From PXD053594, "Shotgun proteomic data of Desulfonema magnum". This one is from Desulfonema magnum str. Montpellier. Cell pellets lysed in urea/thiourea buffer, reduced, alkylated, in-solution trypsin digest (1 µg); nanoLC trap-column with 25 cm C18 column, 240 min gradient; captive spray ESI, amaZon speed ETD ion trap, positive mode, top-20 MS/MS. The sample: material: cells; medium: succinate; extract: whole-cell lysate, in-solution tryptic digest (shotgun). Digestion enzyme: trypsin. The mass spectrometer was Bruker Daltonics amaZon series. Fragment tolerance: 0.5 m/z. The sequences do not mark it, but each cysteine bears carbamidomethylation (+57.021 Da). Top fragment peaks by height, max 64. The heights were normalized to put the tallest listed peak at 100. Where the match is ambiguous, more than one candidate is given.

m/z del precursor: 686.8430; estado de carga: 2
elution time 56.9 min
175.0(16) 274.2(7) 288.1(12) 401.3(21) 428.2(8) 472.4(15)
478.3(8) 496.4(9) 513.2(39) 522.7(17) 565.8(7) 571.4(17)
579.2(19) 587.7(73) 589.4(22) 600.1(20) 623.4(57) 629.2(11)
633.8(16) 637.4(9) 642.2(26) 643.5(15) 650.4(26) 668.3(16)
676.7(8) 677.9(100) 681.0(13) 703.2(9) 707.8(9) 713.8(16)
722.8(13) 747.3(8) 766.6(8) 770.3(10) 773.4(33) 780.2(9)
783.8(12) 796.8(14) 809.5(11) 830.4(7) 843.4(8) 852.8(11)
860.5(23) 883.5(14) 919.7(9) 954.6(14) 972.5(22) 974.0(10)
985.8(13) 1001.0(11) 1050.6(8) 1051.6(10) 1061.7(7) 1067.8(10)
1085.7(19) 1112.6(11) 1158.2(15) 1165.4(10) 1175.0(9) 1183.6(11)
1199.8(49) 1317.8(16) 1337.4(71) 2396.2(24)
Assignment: VVNEASNEELIR (high, 99%)
Modifications: none
Protein match: TerD domain-containing protein (dnm_090450, A0A975GTG2)
Protein positions: 132-143
Measured neutral mass: 1371.671 Da
Peak identities:
175.0  y1
288.1  y2
401.3  y3
513.2  b5
587.7  y10++
600.1  b6
637.4  y11++
642.2  y5-NH3
677.9  parent-H2O++
773.4  y6
843.4  b8
860.5  y7
954.6  b9-H2O
972.5  b9
1085.7  b10